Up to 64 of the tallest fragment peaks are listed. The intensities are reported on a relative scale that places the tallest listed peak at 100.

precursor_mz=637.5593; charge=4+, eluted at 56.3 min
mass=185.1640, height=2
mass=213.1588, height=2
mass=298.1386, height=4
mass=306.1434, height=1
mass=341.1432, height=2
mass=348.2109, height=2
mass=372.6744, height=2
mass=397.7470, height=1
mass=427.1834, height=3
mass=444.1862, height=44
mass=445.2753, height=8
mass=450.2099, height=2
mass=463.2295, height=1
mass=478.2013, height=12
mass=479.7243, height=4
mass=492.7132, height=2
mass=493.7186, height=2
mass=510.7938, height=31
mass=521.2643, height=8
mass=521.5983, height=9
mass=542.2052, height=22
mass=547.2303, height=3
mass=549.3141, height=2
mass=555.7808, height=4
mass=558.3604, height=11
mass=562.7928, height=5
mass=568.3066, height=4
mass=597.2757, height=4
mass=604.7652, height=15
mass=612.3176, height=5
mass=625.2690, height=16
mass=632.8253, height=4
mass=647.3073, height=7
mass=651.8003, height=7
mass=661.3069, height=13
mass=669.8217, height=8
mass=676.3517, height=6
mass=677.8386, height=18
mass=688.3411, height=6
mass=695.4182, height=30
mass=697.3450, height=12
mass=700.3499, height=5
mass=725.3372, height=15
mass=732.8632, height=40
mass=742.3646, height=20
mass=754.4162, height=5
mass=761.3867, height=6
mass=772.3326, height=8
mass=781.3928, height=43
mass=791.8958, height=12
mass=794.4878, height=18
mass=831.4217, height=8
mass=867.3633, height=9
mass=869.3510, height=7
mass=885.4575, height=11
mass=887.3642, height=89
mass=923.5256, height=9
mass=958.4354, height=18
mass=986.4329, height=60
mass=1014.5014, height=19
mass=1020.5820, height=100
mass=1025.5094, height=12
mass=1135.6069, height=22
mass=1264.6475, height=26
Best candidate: PQDHFFDVPAEEDPEVHLGQLK
Match probability: 99%
Not ruled out: n/a
Mods: none; Elemental formula: C115H167N29O37; Calculated mass: 2546.2078 Da; Precursor mass error: +0.1 ppm; Backbone bonds with an ion: 16 of 21; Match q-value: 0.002; Measured neutral mass: 2546.208 Da; Residues whose order the peaks leave open: P1-D3, G19-K22
Peaks accounted for:
mass=185.1640, height=2 = n/a
mass=213.1588, height=2 = n/a
mass=298.1386, height=4 = int. PAE
mass=306.1434, height=1 = n/a
mass=341.1432, height=2 = b3
mass=348.2109, height=2 = y6++
mass=372.6744, height=2 = n/a
mass=397.7470, height=1 = y7++
mass=427.1834, height=3 = int. PAEE
mass=444.1862, height=44 = b7++
mass=445.2753, height=8 = y4
mass=450.2099, height=2 = a4
mass=463.2295, height=1 = int. PEVH
mass=478.2013, height=12 = b4
mass=479.7243, height=4 = n/a
mass=492.7132, height=2 = n/a
mass=493.7186, height=2 = b8++
mass=510.7938, height=31 = y9++
mass=521.2643, height=8 = y14+++
mass=521.5983, height=9 = y14+++ isotope
mass=542.2052, height=22 = int. PAEED
mass=547.2303, height=3 = int. DHFF
mass=549.3141, height=2 = n/a
mass=555.7808, height=4 = n/a
mass=558.3604, height=11 = y5
mass=562.7928, height=5 = n/a
mass=568.3066, height=4 = y10++
mass=597.2757, height=4 = a5
mass=604.7652, height=15 = n/a
mass=612.3176, height=5 = n/a
mass=625.2690, height=16 = b5
mass=632.8253, height=4 = y11++
mass=647.3073, height=7 = n/a
mass=651.8003, height=7 = n/a
mass=661.3069, height=13 = n/a
mass=669.8217, height=8 = n/a
mass=676.3517, height=6 = n/a
mass=677.8386, height=18 = n/a
mass=688.3411, height=6 = y12-H2O++
mass=695.4182, height=30 = y6
mass=697.3450, height=12 = y12++
mass=700.3499, height=5 = n/a
mass=725.3372, height=15 = n/a
mass=732.8632, height=40 = y13++
mass=742.3646, height=20 = n/a
mass=754.4162, height=5 = n/a
mass=761.3867, height=6 = n/a
mass=772.3326, height=8 = b6
mass=781.3928, height=43 = y14++
mass=791.8958, height=12 = n/a
mass=794.4878, height=18 = y7
mass=831.4217, height=8 = n/a
mass=867.3633, height=9 = n/a
mass=869.3510, height=7 = b7-H2O
mass=885.4575, height=11 = n/a
mass=887.3642, height=89 = b7
mass=923.5256, height=9 = y8
mass=958.4354, height=18 = a8
mass=986.4329, height=60 = b8
mass=1014.5014, height=19 = n/a
mass=1020.5820, height=100 = y9
mass=1025.5094, height=12 = n/a
mass=1135.6069, height=22 = y10
mass=1264.6475, height=26 = y11

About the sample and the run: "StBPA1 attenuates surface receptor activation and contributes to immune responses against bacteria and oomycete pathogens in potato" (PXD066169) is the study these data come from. The sample comes from Solanum tuberosum. Conditions of this sample: material: recombinant protein (GST-StBPA) in vitro kinase reaction; treatment: MBP-StBAK1 kinase domain. The peptides result from digestion with trypsin. These spectra were measured on Q Exactive.